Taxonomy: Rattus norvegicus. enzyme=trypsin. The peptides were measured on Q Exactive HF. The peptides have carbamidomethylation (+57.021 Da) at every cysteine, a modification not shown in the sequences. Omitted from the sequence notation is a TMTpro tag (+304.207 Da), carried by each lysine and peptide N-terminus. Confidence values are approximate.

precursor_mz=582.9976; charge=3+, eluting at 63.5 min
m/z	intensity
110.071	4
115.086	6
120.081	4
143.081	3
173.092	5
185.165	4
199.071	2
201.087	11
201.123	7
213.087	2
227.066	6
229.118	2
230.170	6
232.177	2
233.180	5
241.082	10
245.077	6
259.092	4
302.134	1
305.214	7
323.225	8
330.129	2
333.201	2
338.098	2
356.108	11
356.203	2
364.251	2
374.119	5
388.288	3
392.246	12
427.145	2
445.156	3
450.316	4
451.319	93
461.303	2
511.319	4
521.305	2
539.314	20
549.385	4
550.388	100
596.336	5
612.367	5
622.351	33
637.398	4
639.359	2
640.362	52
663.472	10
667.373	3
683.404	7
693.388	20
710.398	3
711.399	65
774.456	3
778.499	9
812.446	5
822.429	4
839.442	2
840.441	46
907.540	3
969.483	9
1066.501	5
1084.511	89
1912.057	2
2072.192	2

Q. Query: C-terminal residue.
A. It is lysine (K).

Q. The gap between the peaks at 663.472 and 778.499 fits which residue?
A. Gap: 115.027 | Match: aspartate (D) | Residue mass: 115.027

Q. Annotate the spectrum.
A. 120.081 (immonium F); 173.092 (int. TA); 201.087 (int. AE); 201.123 (int. DI-28); 227.066 (int. ED-18); 229.118 (int. DI); 241.082 (int. EE-18); 245.077 (int. ED); 259.092 (int. EE); 302.134 (int. TAE); 305.214 (tag ion); 330.129 (int. AEE); 356.108 (int. EED-18); 364.251 (a1); 374.119 (int. EED); 392.246 (b1); 445.156 (int. AEED); 451.319 (y1); 511.319 (a2); 521.305 (b2-18); 539.314 (b2); 550.388 (y2); 612.367 (a3); 622.351 (b3-18); 640.362 (b3); 663.472 (y3); 683.404 (a4); 693.388 (b4-18); 711.399 (b4); 778.499 (y4); 812.446 (a5); 822.429 (b5-18); 840.441 (b5); 907.540 (y5); 969.483 (b6); 1066.501 (b7-18); 1084.511 (b7)

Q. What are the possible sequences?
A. SFTAEEDIVK, very strong, 99%

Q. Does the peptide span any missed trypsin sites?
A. No.

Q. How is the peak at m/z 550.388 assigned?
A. Ion: y2. m/z: 550.388. Corresponds to the last 2 residues (VK), charge 1+.